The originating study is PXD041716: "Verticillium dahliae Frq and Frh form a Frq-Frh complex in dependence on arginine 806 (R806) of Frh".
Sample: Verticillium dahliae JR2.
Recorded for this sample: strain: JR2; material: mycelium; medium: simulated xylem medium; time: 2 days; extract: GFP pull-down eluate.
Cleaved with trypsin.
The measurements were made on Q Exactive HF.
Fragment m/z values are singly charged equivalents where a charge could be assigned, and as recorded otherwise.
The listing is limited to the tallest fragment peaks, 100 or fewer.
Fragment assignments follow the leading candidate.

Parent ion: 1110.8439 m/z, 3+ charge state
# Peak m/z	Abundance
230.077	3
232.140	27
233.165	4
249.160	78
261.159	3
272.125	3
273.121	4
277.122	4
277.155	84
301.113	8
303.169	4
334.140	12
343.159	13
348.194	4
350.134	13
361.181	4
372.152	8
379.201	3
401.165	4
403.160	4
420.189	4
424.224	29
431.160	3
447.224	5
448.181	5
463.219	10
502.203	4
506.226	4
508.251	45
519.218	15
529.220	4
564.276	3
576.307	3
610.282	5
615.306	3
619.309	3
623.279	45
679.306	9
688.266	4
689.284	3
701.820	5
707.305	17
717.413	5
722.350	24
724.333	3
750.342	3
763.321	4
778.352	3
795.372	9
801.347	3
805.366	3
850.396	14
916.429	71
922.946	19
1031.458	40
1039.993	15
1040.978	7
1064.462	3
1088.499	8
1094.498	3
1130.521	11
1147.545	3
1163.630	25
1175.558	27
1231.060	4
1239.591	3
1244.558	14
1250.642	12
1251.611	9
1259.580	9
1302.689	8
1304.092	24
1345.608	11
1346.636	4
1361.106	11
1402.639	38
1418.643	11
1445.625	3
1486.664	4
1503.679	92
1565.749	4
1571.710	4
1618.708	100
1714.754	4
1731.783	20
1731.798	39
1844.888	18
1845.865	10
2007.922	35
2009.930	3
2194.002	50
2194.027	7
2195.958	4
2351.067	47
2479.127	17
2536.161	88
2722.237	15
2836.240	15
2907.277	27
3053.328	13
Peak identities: [(232.140, "y2+ +GR"), (361.181, "y3+ +E"), (508.251, "y4+ +F"), (623.279, "y5+ +D"), (722.350, "y6+ +V"), (916.429, "y7+ +H[Carbamidomethyl]"), (1031.458, "y8+ +D"), (1130.521, "y9+ +V"), (1244.558, "y10+ +N"), (1345.608, "y11+ +T"), (1402.639, "y12+ +G"), (701.820, "y12++"), (1503.679, "y13+ +T"), (1618.708, "y14+ +D"), (1731.798, "y15+ +I"), (1844.888, "y16+ +I"), (922.946, "y16++"), (2007.922, "y17+ +Y"), (1039.993, "y18++ +A"), (2194.002, "y19+ +D"), (1175.558, "y21++ +GV"), (2479.127, "y22+ +E"), (2536.161, "y23+ +G"), (1304.092, "y24++ +A"), (1361.106, "y25++ +N"), (2836.240, "y26+ +D"), (1418.643, "y26++"), (2907.277, "y27+ +A"), (277.155, "b2+ +YL"), (424.224, "b3+ +F"), (610.282, "b5+ +AD"), (724.333, "b6+ +N"), (795.372, "b7+ +A"), (1486.664, "b14+"), (801.347, "y14-NH3++"), (1714.754, "y15-NH3+"), (1088.499, "y19-H2O++"), (1231.060, "y22-H2O++"), (1259.580, "y23-H2O++"), (1445.625, "y27-NH3++"), (707.305, "b6-NH3+"), (778.352, "b7-NH3+"), (249.160, "a2+"), (230.077, "int(DN)"), (233.165, "int(LF-CO)"), (261.159, "int(LF)"), (272.125, "int(GVD)"), (273.121, "int(GTN)"), (301.113, "int(ADN)"), (334.140, "int(FAD)"), (343.159, "int(GEGV)"), (348.194, "int(AYI)"), (350.134, "int(DAY)"), (372.152, "int(ADNA)"), (401.165, "int(EGVD)"), (447.224, "int(LFAD)"), (448.181, "int(FADN)"), (463.219, "int(DAYI)")]
Best match: YLFADNAGEGVDAYIIDTGTNVDH[Carbamidomethyl]VDFEGR
Match confidence: fairly confident
Mass error: -0.4 ppm; Intensity explained: 81%; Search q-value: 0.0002; Species: Verticillium dahliae; Observed mass: 3329.510 Da